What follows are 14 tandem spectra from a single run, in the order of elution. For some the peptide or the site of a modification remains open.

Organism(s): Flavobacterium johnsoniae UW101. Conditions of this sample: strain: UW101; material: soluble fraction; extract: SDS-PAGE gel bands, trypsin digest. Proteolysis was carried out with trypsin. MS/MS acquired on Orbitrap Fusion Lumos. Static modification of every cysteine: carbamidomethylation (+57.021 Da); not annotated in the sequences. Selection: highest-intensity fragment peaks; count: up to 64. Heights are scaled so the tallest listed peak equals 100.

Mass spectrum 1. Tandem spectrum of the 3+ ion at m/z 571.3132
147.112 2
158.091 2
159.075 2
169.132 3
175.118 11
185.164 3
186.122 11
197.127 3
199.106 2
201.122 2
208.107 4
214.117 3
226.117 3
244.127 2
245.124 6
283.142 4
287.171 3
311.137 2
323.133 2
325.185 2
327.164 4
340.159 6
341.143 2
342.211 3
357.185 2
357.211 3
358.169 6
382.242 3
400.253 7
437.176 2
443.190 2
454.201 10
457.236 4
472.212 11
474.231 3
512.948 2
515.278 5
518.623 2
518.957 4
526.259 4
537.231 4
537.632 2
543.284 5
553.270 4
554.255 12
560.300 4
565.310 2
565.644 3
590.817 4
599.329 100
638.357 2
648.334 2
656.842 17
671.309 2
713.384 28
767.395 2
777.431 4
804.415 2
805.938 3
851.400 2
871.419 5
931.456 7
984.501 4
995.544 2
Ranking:
1. TGKLDPVIGRDEE[+14.0157]IR (confidence 45%)
2. TGKLDPVIGRDE[+14.0157]EIR (confidence 45%)
Positional isomers that this scan does not fully resolve.
Annotated peaks under the best match: 158.091 [y1-17] | 159.075 [b2] | 169.132 [int(PV-28)] | 175.118 [y1] | 186.122 [int(GK)] | 197.127 [int(PV)] | 287.171 [b3] | 357.211 [int(KLD)] | 382.242 [b4-18] | 400.253 [b4] | 515.278 [b5] | 518.623 [y13^3+] | 537.632 [y14^3+] | 560.300 [y4] | 565.310 [p-18^3+] | 565.644 [p-18^3+ isotope] | 590.817 [y10-17^2+] | 599.329 [y10^2+] | 638.357 [int(PVIGRD)] | 648.334 [y11-17^2+] | 656.842 [y11^2+] | 713.384 [y12^2+] | 777.431 [y13^2+] | 805.938 [y14^2+] | 871.419 [y7-17] | 984.501 [y8-17]

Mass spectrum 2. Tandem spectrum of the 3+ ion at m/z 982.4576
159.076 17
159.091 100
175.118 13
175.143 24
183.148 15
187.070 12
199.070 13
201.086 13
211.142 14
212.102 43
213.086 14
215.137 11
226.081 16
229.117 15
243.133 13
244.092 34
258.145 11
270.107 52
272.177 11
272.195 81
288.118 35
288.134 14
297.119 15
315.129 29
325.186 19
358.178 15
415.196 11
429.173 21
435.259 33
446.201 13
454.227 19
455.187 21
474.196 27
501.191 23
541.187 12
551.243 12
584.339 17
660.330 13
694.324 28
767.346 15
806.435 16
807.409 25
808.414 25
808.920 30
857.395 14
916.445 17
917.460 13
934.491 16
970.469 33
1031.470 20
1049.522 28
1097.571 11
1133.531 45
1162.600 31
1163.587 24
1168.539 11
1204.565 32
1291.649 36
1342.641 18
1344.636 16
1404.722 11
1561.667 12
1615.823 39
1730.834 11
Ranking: no confident match

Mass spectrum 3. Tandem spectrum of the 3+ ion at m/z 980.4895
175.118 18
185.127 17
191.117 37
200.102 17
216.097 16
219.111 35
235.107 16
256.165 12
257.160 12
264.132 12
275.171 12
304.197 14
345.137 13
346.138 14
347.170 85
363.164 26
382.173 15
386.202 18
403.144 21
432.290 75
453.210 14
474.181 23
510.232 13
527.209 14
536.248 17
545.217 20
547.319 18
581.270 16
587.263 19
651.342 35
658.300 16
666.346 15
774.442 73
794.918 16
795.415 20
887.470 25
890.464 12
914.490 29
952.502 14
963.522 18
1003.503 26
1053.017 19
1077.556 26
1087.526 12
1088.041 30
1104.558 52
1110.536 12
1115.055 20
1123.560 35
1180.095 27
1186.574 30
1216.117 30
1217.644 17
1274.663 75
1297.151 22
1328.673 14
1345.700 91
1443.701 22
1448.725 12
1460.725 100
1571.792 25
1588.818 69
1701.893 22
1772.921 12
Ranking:
1. FAQYAIAASDEAIKDAGLTNDNIDK[+28.0313]TR (confidence 65%)
2. FAQYAIAASDEAIKDAGLTNDNIDKTR[+28.0313] (confidence 10%)
Positional isomers that this scan does not fully resolve.
Annotated peaks under the best match: 175.118 [y1] | 185.127 [int(AI)] | 191.117 [a2] | 200.102 [int(AQ)] | 216.097 [int(TN)] | 219.111 [b2] | 235.107 [int(YA)] | 256.165 [int(AIA)] | 345.137 [int(AASD)] | 347.170 [b3] | 363.164 [int(AQY)] | 386.202 [int(GLTN)] | 403.144 [int(ASDE)] | 432.290 [y3] | 510.232 [b4] | 547.319 [y4] | 581.270 [b5] | 774.442 [y6] | 794.918 [y14^2+] | 795.415 [y14^2+ isotope] | 1003.503 [y8] | 1087.526 [y9-17] | 1088.041 [y20^2+] | 1104.558 [y9] | 1115.055 [y21-17^2+] | 1123.560 [y21^2+] | 1180.095 [y22^2+] | 1217.644 [y10] | 1274.663 [y11] | 1297.151 [y24^2+] | 1328.673 [y12-17] | 1345.700 [y12] | 1443.701 [y13-17] | 1460.725 [y13] | 1571.792 [y14-17] | 1588.818 [y14] | 1701.893 [y15]

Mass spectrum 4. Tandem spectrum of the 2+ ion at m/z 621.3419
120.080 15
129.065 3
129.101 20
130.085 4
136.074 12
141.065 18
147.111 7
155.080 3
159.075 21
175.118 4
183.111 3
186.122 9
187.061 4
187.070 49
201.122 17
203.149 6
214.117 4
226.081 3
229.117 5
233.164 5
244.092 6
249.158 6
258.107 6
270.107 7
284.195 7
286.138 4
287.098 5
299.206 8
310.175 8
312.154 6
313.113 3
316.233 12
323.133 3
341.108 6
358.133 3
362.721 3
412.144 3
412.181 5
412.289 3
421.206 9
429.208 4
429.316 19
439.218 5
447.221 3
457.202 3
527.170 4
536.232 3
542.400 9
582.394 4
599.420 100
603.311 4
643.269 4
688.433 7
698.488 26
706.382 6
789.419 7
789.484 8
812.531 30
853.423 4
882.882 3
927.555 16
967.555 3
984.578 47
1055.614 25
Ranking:
1. GEAGDNVGLLLR[+28.0313] (confidence 90%)
Chemical formula: C53H92N16O18 | Cleavages seen: 10 of 11
Annotated peaks: 129.065 [int(AG)] | 159.075 [a2] | 186.122 [y1-17] | 187.070 [b2] | 203.149 [y1] | 214.117 [int(NV)] | 244.092 [int(AGD)] | 258.107 [b3] | 284.195 [int(GLL)] | 287.098 [int(GDN)] | 299.206 [y2-17] | 316.233 [y2] | 358.133 [int(AGDN)] | 412.144 [b5-18] | 412.289 [y3-17] | 429.316 [y3] | 527.170 [b6-17] | 542.400 [y4] | 582.394 [y5-17] | 599.420 [y5] | 643.269 [b7] | 698.488 [y6] | 812.531 [y7] | 927.555 [y8] | 967.555 [y9-17] | 984.578 [y9] | 1055.614 [y10]

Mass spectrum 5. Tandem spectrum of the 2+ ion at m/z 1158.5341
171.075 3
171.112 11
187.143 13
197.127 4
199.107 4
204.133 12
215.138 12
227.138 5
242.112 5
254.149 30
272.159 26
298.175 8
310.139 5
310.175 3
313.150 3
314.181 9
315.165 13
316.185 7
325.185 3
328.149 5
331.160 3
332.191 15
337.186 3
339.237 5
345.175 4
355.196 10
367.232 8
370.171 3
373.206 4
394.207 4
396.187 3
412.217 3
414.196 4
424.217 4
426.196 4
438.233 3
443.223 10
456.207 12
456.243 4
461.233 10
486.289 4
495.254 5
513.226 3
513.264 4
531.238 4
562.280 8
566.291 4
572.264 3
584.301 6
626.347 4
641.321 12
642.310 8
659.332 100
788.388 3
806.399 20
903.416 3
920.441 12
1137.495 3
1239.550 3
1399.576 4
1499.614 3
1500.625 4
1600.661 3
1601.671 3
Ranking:
1. GITITSAATTCTW[+31.9898]NFPTEQGK (confidence 85%)
Chemical formula: C99H154N26O36S | Cleavages seen: 14 of 20
Annotated peaks: 171.112 [b2] | 187.143 [int(IT-28)] | 197.127 [int(IT-18)] | 199.107 [int(PT)] | 204.133 [y2] | 215.138 [int(IT)] | 254.149 [b3-18] | 272.159 [b3] | 298.175 [int(TIT-18)] | 310.139 [int(PTE-18)] | 314.181 [y3-18] | 315.165 [y3-17] | 316.185 [int(TIT)] | 328.149 [int(PTE)] | 331.160 [int(TSAA)] | 332.191 [y3] | 345.175 [int(AATT)] | 367.232 [b4-18] | 373.206 [int(ITSA)] | 443.223 [y4-18] | 456.207 [int(PTEQ)] | 461.233 [y4] | 486.289 [b5] | 513.226 [int(PTEQG)] | 562.280 [y5] | 626.347 [b7-18] | 641.321 [y6-18] | 642.310 [y6-17] | 659.332 [y6] | 788.388 [y7-18] | 806.399 [y7] | 903.416 [y8-17] | 920.441 [y8] | 1239.550 [y10] | 1399.576 [y11] | 1500.625 [y12] | 1601.671 [y13]

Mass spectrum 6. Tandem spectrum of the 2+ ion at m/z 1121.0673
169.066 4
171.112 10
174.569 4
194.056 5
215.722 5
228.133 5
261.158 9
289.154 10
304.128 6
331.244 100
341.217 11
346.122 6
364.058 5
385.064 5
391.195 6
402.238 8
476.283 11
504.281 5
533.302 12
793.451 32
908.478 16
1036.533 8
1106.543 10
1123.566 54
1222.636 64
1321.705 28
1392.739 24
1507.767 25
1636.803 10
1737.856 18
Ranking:
1. GILGYTEDAVVSQDFISDK[+28.0313]R (confidence 70%)
2. GILGYTEDAVVSQDFISDKR[+28.0313] (confidence 15%)
Positional isomers that this scan does not fully resolve.
Annotated peaks under the best match: 171.112 [b2] | 261.158 [int(FI)] | 331.244 [y2] | 341.217 [b4] | 346.122 [int(TED)] | 476.283 [a5] | 504.281 [b5] | 533.302 [y4] | 793.451 [y6] | 908.478 [y7] | 1036.533 [y8] | 1106.543 [y9-17] | 1123.566 [y9] | 1222.636 [y10] | 1321.705 [y11] | 1392.739 [y12] | 1507.767 [y13] | 1636.803 [y14] | 1737.856 [y15]

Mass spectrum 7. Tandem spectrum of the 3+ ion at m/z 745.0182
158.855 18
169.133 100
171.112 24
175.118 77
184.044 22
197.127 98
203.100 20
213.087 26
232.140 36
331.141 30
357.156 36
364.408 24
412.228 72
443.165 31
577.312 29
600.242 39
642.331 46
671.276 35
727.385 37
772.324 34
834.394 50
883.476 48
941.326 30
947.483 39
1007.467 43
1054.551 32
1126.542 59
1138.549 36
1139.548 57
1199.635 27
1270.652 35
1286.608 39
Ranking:
1. [+26.0157]-VACQDATAQMALLQFM[+15.9949]HAGK (confidence 40%)
Annotated peaks: 169.133 [a2] | 197.127 [b2] | 331.141 [int(AQM)] | 357.156 [b3] | 412.228 [y4] | 600.242 [b5] | 642.331 [y6-64] | 671.276 [b6] | 772.324 [b7] | 834.394 [y7] | 883.476 [y8-64] | 947.483 [y8]

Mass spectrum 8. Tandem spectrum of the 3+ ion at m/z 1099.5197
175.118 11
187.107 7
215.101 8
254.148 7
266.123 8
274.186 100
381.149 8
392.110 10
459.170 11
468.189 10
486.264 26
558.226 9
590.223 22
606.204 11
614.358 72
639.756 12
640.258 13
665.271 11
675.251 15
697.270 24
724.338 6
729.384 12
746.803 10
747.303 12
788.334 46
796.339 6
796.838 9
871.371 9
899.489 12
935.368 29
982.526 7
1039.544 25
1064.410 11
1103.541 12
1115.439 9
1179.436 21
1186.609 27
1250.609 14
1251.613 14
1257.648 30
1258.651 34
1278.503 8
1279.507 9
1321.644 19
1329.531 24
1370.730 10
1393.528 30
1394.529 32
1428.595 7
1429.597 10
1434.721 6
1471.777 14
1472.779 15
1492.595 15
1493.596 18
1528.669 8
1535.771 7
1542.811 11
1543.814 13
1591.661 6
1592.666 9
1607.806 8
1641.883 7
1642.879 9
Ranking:
1. HQDM[+31.9898]FLMEDVDVVVATIAFGM[+15.9949]GIDKPDVR (confidence 45%)
2. HQDMFLM[+31.9898]EDVDVVVATIAFGM[+15.9949]GIDKPDVR (confidence 40%)
Positional isomers that this scan does not fully resolve.
Annotated peaks under the best match: 175.118 [y1] | 187.107 [int(DV-28)] | 215.101 [int(DV)] | 266.123 [b2] | 274.186 [y2] | 381.149 [b3] | 459.170 [int(EDVD)] | 468.189 [b7^2+] | 486.264 [y4] | 590.223 [b9^2+] | 614.358 [y5] | 639.756 [b10^2+] | 640.258 [b10^2+ isotope] | 697.270 [b11^2+] | 729.384 [y6] | 746.803 [b12^2+] | 747.303 [b12^2+ isotope] | 796.339 [b13^2+] | 796.838 [b13^2+ isotope] | 899.489 [y8] | 935.368 [b7] | 982.526 [y9-64] | 1039.544 [y10-64] | 1064.410 [b8] | 1103.541 [y10] | 1179.436 [b9] | 1186.609 [y11-64] | 1250.609 [y11] | 1251.613 [y11 isotope] | 1257.648 [y12-64] | 1258.651 [y12-64 isotope] | 1278.503 [b10] | 1279.507 [b10 isotope] | 1321.644 [y12] | 1370.730 [y13-64] | 1393.528 [b11] | 1394.529 [b11 isotope] | 1434.721 [y13] | 1471.777 [y14-64] | 1472.779 [y14-64 isotope] | 1492.595 [b12] | 1493.596 [b12 isotope] | 1535.771 [y14] | 1542.811 [y15-64] | 1543.814 [y15-64 isotope] | 1591.661 [b13] | 1592.666 [b13 isotope] | 1641.883 [y16-64] | 1642.879 [y16-64 isotope]

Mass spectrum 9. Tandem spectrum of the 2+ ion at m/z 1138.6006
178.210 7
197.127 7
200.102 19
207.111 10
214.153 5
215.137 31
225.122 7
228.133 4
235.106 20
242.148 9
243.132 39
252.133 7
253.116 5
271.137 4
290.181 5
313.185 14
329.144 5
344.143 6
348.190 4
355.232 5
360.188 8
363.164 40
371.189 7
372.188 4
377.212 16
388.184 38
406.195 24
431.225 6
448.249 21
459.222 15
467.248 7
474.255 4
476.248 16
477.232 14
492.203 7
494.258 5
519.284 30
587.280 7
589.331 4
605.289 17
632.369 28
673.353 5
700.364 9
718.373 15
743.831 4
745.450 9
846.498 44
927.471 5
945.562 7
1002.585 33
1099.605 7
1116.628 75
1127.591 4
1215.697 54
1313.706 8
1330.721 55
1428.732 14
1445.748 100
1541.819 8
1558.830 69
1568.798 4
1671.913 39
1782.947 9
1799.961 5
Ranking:
1. EIYAQLIDDVNGVTILAASSR[+28.0313] (confidence 90%)
Chemical formula: C100H166N26O34 | Cleavages seen: 18 of 20
Annotated peaks: 200.102 [int(AQ)] | 207.111 [int(YA-28)] | 214.153 [int(QL-28)] | 215.137 [a2] | 225.122 [b2-18] | 235.106 [int(YA)] | 242.148 [int(QL)] | 243.132 [b2] | 271.137 [int(VNG)] | 290.181 [y2] | 313.185 [int(AQL)] | 329.144 [int(DVN)] | 344.143 [int(IDD)] | 348.190 [int(IYA)] | 355.232 [int(QLI)] | 360.188 [y3-17] | 363.164 [int(YAQ)] | 372.188 [int(NGVT)] | 377.212 [y3] | 388.184 [b3-18] | 406.195 [b3] | 431.225 [y4-17] | 448.249 [y4] | 459.222 [b4-18] | 476.248 [int(IYAQ)] | 477.232 [b4] | 519.284 [y5] | 587.280 [b5-18] | 605.289 [b5] | 632.369 [y6] | 700.364 [b6-18] | 718.373 [b6] | 745.450 [y7] | 846.498 [y8] | 945.562 [y9] | 1002.585 [y10] | 1099.605 [y11-17] | 1116.628 [y11] | 1215.697 [y12] | 1313.706 [y13-17] | 1330.721 [y13] | 1428.732 [y14-17] | 1445.748 [y14] | 1541.819 [y15-17] | 1558.830 [y15] | 1671.913 [y16] | 1782.947 [y17-17] | 1799.961 [y17]

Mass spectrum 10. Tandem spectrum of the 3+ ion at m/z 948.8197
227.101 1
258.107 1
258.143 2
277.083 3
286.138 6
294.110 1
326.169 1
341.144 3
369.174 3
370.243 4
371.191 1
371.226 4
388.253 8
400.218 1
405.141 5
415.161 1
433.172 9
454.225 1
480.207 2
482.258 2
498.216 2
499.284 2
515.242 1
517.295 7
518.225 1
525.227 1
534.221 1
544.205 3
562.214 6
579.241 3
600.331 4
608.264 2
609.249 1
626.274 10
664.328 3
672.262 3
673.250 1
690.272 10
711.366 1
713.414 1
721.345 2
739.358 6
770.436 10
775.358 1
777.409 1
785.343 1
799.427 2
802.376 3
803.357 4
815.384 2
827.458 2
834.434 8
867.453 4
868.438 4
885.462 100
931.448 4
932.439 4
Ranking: unidentified

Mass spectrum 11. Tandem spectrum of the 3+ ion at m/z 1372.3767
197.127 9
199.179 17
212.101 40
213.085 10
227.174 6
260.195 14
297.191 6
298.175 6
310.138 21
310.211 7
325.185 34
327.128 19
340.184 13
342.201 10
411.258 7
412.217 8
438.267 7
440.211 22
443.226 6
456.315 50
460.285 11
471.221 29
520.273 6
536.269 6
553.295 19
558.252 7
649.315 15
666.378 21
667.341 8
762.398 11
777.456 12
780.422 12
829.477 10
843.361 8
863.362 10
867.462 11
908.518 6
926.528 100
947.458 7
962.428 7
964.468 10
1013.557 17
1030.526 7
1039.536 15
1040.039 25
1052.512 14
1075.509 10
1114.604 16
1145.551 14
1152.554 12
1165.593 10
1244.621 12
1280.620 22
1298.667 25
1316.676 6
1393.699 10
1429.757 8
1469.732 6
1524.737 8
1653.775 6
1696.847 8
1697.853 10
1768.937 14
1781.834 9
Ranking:
1. IIDPNLPTVLVYGHYDVQPPDPLELW[+15.9949]TSPPFEPVIK (confidence 40%)
Annotated peaks: 197.127 [int(PV)] | 199.179 [a2] | 212.101 [int(PN)] | 213.085 [int(DP)] | 227.174 [b2] | 260.195 [y2] | 298.175 [int(PTV)] | 310.138 [int(PPD)] | 310.211 [int(PVI)] | 325.185 [int(PNL)] | 327.128 [int(DPN)] | 340.184 [int(PLE)] | 342.201 [b3] | 411.258 [int(LPTV)] | 440.211 [int(IDPN)] | 456.315 [y4] | 471.221 [int(PPFE)] | 520.273 [int(PPDPL)] | 536.269 [b5-17] | 553.295 [b5] | 649.315 [int(PPDPLE)] | 666.378 [b6] | 667.341 [int(PPFEPV)] | 829.477 [y7] | 908.518 [y8-18] | 926.528 [y8] | 1013.557 [y9] | 1030.526 [y18-18^2+] | 1039.536 [y18^2+] | 1040.039 [y18^2+ isotope] | 1114.604 [y10] | 1298.667 [y11-18] | 1316.676 [y11] | 1429.757 [y12] | 1768.937 [y15]

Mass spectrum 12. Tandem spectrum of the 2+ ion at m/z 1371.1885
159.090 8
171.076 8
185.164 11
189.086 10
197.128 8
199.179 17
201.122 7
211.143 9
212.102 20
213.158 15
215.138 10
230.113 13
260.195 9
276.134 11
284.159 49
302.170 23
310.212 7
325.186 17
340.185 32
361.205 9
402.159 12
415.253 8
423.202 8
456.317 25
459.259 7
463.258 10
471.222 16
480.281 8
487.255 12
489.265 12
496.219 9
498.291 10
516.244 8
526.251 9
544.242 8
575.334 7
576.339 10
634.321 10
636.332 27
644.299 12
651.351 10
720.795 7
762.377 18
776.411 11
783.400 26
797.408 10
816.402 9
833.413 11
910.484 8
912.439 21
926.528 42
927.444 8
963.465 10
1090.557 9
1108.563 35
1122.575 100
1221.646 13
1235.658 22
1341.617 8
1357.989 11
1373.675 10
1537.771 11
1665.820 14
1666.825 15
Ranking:
1. STLLTQGDFIESDVLPIEFFQAE[+14.0157]K (confidence 85%)
Chemical formula: C126H193N27O41 | Cleavages seen: 13 of 23
Annotated peaks: 171.076 [b2-18] | 189.086 [b2] | 284.159 [b3-18] | 302.170 [b3] | 310.212 [int(VLP)] | 340.185 [int(PIE)] | 361.205 [y3] | 402.159 [int(TQGD)] | 415.253 [b4] | 423.202 [int(FFQ)] | 487.255 [int(PIEF)] | 489.265 [y4] | 498.291 [b5-18] | 634.321 [int(PIEFF)] | 636.332 [y5] | 762.377 [int(PIEFFQ)] | 783.400 [y6] | 816.402 [b8] | 833.413 [y14^2+] | 912.439 [y7] | 963.465 [b9] | 1122.575 [y9] | 1235.658 [y10] | 1665.820 [y14] | 1666.825 [y14 isotope]

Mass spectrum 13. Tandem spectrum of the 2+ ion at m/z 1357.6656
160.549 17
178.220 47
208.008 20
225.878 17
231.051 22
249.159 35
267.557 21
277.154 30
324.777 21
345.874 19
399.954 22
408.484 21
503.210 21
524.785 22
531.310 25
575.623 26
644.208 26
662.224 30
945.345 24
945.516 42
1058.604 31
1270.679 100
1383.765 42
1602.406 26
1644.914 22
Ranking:
1. YLSGDTDADFFVLPDIGTE[+14.0157]IAAIEK (confidence 35%)
Annotated peaks: 249.159 [a2] | 277.154 [b2] | 531.310 [y5] | 945.516 [y9] | 1058.604 [y10] | 1270.679 [y12] | 1383.765 [y13]

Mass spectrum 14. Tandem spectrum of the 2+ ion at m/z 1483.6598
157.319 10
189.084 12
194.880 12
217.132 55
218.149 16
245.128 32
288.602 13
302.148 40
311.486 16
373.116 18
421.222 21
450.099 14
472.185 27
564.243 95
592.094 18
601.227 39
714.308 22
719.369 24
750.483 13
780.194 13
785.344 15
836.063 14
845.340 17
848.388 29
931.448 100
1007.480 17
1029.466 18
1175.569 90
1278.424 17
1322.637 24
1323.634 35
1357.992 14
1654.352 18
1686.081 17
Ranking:
1. [+26.0157]-AFGFDLNGASM[+15.9949]ASDAFFPFPDCVELAK (confidence 40%)
Annotated peaks: 217.132 [a2] | 218.149 [y2] | 245.128 [b2] | 302.148 [b3] | 373.116 [int(PDC)] | 472.185 [int(PDCV)] | 564.243 [b5] | 601.227 [int(PDCVE)] | 714.308 [int(PDCVEL)] | 719.369 [y6] | 848.388 [b8] | 931.448 [y8] | 1175.569 [y10] | 1322.637 [y11] | 1323.634 [y11 isotope]